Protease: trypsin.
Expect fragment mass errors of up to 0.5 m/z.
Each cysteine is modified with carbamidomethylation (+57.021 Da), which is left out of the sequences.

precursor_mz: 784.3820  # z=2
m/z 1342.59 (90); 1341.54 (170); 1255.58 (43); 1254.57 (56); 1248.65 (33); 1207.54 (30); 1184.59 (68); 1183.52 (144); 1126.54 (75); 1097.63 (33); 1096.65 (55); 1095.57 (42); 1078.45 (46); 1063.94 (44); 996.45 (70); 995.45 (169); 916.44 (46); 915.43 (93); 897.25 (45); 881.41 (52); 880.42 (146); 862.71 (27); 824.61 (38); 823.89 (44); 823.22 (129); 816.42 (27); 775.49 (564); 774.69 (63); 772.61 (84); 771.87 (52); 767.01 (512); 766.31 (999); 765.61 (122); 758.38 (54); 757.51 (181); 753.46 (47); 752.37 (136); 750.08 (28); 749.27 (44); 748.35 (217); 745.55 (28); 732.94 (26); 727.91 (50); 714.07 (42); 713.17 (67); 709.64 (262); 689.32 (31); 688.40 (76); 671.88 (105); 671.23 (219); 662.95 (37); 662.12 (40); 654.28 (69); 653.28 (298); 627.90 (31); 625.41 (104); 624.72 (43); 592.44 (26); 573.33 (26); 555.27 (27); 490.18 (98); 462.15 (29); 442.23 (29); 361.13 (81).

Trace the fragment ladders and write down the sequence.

The precursor is at m/z 784.3820, its charge is 2+, and its neutral mass is 1566.749 Da.

y ladder, read from the C-terminal end, beginning with water plus a proton (19.018):
y2 361.13: +342.11 = perhaps R + W (order unknown)
y3 490.18: +129.05 = E
y4 653.28: +163.10 = Y
y5 752.37: +99.09 = V
y6 823.22: +70.85 = A
y7 880.42: +57.20 = G
y8 995.45: +115.03 = D
y9 1126.54: +131.09 = M
y10 1183.52: +56.98 = G
y11 1254.57: +71.05 = A
y12 1341.54: +86.97 = S
Gap from the last y ion to MH+: 226.22 = perhaps E + P, or L/I + L/I (order unknown)

With a proton (1.007) as the starting point, the b ladder from the N-terminus reads:
b? 442.23: +441.22 = residues not identified by this step
b? 573.33: +131.10 = M
b? 688.40: +115.07 = D
b? 816.42: +128.02 = perhaps K/Q, or A + G (order unknown)
b? 915.43: +99.01 = V
b? 1078.45: +163.02 = Y
b? 1207.54: +129.09 = E
MH+ less water exceeds the last b ion by 342.21, corresponding to perhaps R + W (order unknown)

Reading, N- to C-terminus: [226.22]SAGMDGAVYE[342.11] (unresolved stretches are given as masses).

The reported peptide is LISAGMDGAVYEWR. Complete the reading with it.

- LI: calculated 226.168, observed 226.22
- WR: calculated 342.180, observed 342.11
The peptide's calculated mass is 1566.750 Da.

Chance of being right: 99%
What each peak is: 361.13 y2; 442.23 b5; 490.18 y3; 555.27 b6-H2O; 573.33 b6; 592.44 y10(2+); 627.90 y11(2+); 653.28 y4; 654.28 y4+i; 671.23 y12(2+); 688.40 b7; 689.32 b7+i; 727.91 y13(2+); 752.37 y5; 753.46 y5+i; 775.49 parent-H2O(2+); 816.42 b9; 823.22 y6; 880.42 y7; 881.41 y7+i; 915.43 b10; 916.44 b10+i; 995.45 y8; 996.45 y8+i; 1078.45 b11; 1126.54 y9; 1183.52 y10; 1184.59 y10+i; 1207.54 b12; 1254.57 y11; 1255.58 y11+i; 1341.54 y12; 1342.59 y12+i